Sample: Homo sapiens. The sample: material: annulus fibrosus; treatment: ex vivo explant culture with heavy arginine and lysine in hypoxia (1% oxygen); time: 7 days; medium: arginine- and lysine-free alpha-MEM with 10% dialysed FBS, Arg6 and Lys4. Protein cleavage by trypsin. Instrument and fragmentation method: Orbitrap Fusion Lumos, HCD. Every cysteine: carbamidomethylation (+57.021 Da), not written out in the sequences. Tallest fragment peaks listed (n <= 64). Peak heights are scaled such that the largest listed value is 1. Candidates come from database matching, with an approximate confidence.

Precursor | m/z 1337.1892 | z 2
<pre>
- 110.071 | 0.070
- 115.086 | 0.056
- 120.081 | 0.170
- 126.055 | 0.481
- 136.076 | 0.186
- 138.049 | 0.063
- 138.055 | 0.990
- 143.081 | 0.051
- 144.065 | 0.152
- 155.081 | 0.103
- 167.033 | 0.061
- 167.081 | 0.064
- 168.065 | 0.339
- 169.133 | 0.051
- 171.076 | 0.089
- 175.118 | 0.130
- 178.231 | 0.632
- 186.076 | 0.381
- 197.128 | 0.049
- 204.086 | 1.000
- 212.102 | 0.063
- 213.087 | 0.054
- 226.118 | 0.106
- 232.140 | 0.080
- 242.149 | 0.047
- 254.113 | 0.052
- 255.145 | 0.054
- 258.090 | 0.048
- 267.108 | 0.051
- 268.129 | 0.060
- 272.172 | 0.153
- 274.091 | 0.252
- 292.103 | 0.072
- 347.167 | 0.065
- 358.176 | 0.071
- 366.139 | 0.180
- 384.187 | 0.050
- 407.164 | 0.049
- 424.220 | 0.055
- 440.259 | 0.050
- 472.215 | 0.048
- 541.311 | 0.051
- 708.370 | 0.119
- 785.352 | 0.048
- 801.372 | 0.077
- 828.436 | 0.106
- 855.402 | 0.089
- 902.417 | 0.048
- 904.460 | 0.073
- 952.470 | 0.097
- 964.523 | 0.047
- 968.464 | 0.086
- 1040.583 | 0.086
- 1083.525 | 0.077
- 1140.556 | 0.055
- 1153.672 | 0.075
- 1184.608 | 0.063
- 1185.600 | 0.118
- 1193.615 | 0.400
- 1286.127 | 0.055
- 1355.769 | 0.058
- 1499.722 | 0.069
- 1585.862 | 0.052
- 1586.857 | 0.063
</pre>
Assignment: SSIPPYNTEVTETTIVITWTPAPR
Estimated confidence: 90%
Modified residues: none; Theoretical neutral mass: 2672.3697 Da; Precursor mass error: -2.2 ppm; Backbone bonds with an ion: 10 of 23; Protein's organism: Homo sapiens; Order not shown by the fragments: S1-I3, P4-V10, T11-E12, V16-I17, T18-W19, P21-A22
Fragment ions: {"imm. Y": 136.076, "y1": 175.118, "y2-NH3": 255.145, "y2": 272.172, "y4": 440.259, "y5": 541.311, "y7": 828.436, "y9": 1040.583, "y10": 1153.672, "y21-H2O^2": 1184.608, "y21^2": 1193.615, "y12": 1355.769, "y14": 1585.862, "y14 isotope": 1586.857}